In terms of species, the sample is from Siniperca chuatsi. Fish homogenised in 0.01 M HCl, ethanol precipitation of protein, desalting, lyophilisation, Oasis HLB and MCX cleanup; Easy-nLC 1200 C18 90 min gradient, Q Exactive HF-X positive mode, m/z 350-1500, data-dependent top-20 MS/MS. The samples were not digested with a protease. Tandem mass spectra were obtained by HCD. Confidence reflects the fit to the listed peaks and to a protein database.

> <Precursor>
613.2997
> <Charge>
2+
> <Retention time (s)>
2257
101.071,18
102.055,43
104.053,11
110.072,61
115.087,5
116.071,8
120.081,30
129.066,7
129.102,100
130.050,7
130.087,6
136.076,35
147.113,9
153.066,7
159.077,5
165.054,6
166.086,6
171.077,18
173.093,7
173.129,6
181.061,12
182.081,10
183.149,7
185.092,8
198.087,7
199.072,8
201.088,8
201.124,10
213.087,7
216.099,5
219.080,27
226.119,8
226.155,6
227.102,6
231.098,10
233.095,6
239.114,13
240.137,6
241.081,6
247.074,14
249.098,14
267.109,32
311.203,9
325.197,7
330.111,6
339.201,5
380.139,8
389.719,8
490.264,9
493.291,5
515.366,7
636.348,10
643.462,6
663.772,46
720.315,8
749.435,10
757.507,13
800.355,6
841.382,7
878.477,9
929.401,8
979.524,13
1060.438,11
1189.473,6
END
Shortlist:
- DMTEIARFDK (99%)
Calculated monoisotopic mass: 1224.5809 Da; Bonds covered: 5 of 9; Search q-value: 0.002; Protein match: Thymosin beta (A0A8T9JBE4); Location: 6-15; Observed mass: 1224.585 Da; Residues whose order the peaks leave open: D1-M2, A6-D9
Labelled peaks: 102.06 (imm E); 104.05 (imm M); 120.08 (imm F); 129.10 (y1-H2O); 130.09 (y1-NH3); 147.11 (y1); 219.08 (a2); 247.07 (b2); 330.11 (b3-H2O); 490.26 (y8²⁺); 636.35 (y5); 749.44 (y6); 800.36 (b7-NH3); 878.48 (y7); 979.52 (y8)